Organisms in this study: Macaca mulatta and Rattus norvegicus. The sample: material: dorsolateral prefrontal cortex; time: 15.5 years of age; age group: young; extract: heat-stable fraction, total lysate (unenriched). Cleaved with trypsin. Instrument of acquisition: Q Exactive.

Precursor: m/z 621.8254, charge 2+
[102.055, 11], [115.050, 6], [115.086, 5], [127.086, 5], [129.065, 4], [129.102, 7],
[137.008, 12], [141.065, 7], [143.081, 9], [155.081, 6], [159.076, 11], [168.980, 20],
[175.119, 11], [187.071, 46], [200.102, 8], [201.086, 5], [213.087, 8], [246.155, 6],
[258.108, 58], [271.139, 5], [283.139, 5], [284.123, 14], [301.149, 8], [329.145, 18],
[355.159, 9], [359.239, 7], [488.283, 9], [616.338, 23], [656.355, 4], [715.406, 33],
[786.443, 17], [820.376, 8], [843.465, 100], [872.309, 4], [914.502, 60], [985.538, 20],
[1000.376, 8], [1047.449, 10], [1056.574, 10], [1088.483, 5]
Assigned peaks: 175.119 = y1, 246.155 = y2, 359.239 = y3, 488.283 = y4, 616.338 = y5, 715.406 = y6, 786.443 = y7, 843.465 = y8, 914.502 = y9, 985.538 = y10, 1056.574 = y11, 187.071 = b2, 258.108 = b3, 329.145 = b4, 159.076 = a2, 301.149 = a4, 115.086 = AA-CO internal, 129.065 = AG internal, 143.081 = AA internal, 200.102 = AAG internal, 201.086 = EA internal, 271.139 = AAAG internal, 102.055 = immonium E
First choice: GEAAAGAVQELAR (99%)
Modified residues: none | Monoisotopic mass: 1241.6364 Da | Mass error: -0.1 ppm | Share of listed intensity explained: 78% | Cleavages seen: 11 of 12 | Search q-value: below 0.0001 | Precursor neutral mass: 1241.636 Da